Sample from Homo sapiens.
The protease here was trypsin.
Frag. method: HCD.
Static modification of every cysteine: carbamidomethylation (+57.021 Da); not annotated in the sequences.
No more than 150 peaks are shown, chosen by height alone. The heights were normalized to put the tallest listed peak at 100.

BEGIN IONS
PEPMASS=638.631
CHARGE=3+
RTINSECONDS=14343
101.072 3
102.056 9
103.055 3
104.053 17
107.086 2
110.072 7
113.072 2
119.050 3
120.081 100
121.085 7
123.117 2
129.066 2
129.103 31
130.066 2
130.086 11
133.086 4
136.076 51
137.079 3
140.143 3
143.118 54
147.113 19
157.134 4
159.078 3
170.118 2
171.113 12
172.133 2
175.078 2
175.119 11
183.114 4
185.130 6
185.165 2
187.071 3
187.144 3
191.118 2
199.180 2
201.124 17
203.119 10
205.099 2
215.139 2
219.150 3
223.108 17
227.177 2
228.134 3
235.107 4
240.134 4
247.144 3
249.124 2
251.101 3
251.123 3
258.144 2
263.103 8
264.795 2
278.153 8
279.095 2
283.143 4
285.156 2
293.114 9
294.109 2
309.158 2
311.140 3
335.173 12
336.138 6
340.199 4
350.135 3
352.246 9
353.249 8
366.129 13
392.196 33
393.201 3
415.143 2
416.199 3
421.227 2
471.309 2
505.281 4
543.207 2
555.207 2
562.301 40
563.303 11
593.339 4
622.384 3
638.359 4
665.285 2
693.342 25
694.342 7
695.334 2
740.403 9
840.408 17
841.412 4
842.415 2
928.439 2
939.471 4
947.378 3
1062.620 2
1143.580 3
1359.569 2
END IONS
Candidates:
  GLSYDFYEVFMGIGGMK: near certain, 99%
Modified residues: none
Chemical formula: C89H128N18O25S2
Explained intensity: 77%
Backbone bonds with an ion: 11 of 16
Species: Homo sapiens
Observed mass: 1912.871 Da
Identified fragments: 120.08: imm(F), 143.12: a2, 136.08: imm(Y), 562.30: y6, 392.20: y4, 129.10: y1-H2O, 693.34: y7, 147.11: y1, 840.41: y8, 223.11: int SY-CO, 104.05: imm(M), 201.12: int LS, 366.13: int SYD, 335.17: y3, 171.11: b2, 563.30: y6 isotope, 130.09: y1-NH3, 293.11: int YE, 102.06: imm(E), 278.15: y2, 263.10: int DF, 694.34: y7 isotope, 121.09: imm(F) isotope, 336.14: int FMG, 183.11: int LS-H2O, 841.41: y8 isotope, 235.11: int DF-CO, 240.13: b3-H2O, 939.47: y9, 505.28: y5, 283.14: int FY-CO, 251.10: int SY, 228.13: int GIG, 137.08: imm(Y) isotope, 219.15: int VF-CO, 247.14: int VF, 311.14: int FY, 393.20: y4 isotope, 842.42: y8 2nd isotope, 665.29: b6-H2O, 279.10: int YD, 258.14: b3, 555.21: int DFYE, 285.16: int GIGG